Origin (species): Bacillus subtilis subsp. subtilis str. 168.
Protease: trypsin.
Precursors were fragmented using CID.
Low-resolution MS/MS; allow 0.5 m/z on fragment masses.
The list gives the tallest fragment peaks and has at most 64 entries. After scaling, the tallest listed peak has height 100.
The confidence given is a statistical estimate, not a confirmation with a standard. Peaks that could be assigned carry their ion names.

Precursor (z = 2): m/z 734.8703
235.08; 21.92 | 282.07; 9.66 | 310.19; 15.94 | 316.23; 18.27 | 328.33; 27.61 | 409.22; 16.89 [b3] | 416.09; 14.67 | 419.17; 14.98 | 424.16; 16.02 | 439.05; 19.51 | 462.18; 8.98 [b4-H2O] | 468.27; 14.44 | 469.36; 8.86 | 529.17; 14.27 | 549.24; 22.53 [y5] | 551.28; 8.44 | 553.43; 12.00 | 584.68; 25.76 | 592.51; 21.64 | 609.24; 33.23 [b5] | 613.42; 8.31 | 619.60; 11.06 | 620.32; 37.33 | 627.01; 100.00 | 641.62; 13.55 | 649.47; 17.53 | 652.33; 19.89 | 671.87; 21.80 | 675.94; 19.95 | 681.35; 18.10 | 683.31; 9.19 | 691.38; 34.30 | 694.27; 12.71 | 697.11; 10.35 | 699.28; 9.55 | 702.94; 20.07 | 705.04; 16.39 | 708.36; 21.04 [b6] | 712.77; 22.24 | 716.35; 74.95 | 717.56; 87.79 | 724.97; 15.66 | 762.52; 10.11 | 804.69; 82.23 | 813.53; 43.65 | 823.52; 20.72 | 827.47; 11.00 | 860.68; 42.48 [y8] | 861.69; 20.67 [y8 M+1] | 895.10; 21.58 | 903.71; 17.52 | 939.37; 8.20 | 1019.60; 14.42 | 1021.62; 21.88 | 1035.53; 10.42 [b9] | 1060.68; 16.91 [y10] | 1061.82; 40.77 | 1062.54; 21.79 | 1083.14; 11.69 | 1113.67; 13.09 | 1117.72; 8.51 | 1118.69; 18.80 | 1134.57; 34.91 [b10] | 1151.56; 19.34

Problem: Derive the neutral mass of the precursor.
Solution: The calculation (m/z − 1.00728) × 2 returns 1467.726 Da.

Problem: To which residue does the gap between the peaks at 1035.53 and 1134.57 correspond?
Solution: Gap of 99.04 observed, consistent with residue mass 99.07 for valine (V).

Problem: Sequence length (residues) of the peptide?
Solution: Its length is 13 residues.

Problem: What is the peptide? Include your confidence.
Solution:
  M[Oxidation]NFAEVIVDVSTK | 99%

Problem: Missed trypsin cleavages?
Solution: No site was missed.

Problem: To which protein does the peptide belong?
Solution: Replication restart protein PriA (priA, P94461), residues 1 to 13.

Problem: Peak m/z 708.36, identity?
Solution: You are looking at b6 at m/z 708.36, which corresponds to the first 6 residues (MNFAEV), charge 1+.